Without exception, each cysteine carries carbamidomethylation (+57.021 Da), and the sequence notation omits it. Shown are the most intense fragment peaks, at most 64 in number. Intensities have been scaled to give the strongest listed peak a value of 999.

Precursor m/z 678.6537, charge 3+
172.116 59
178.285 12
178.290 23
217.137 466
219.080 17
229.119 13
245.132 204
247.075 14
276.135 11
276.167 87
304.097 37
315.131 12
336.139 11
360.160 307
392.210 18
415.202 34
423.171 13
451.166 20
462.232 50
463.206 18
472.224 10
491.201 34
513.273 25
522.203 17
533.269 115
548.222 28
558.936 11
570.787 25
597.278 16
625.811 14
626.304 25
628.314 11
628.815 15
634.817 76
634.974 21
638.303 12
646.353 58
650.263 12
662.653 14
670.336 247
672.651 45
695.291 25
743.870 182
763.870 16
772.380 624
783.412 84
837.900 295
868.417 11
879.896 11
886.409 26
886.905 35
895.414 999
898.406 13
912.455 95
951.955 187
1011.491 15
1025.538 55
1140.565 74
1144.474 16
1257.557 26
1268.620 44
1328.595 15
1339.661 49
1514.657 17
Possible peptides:
#1 MLDMGFAQDIEHIAGETR, probability 99%
Modified residues: none
Molecular formula: C86H136N24O29S2
Theoretical neutral mass: 2032.9346 Da
Error: +2.3 ppm
Cleavages seen: 15 of 17
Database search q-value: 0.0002
Protein: ATP-dependent RNA helicase SrmB (srmB, P21507)
Stretches of unproven order: G15-E16, T17-R18
Matched peaks:
895.41  y16^2
772.38  y14^2
217.14  a2
360.16  b3
837.90  y15^2
670.34  y12^2
245.13  b2
951.96  y17^2
743.87  y13^2
533.27  y5
912.46  y8
276.17  y2
783.41  y7
634.82  y11^2
1140.57  y10
646.35  y6
1025.54  y9
462.23  y4
1339.66  y12
672.65  p-18^3
1268.62  y11
304.10  internal DMG
886.91  y16-17^2
491.20  b4
548.22  b5
886.41  y16-18^2
570.79  y10^2
513.27  y9^2
695.29  b6
626.30  y11-17^2
634.97  y17^3
451.17  internal DMGF
463.21  a4
392.21  y7^2
219.08  internal DM-28
597.28  y16^3
763.87  y14-17^2
625.81  y11-18^2
247.08  internal DM
229.12  internal LD
315.13  internal AQD
558.94  y15^3
276.14  internal GFA
336.14  internal MGF
879.90  b16^2

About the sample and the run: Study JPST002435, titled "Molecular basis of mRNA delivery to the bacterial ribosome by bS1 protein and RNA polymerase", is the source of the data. Source organism: Escherichia coli. Protease used: trypsin. Run on Orbitrap Fusion Lumos, fragmented with HCD.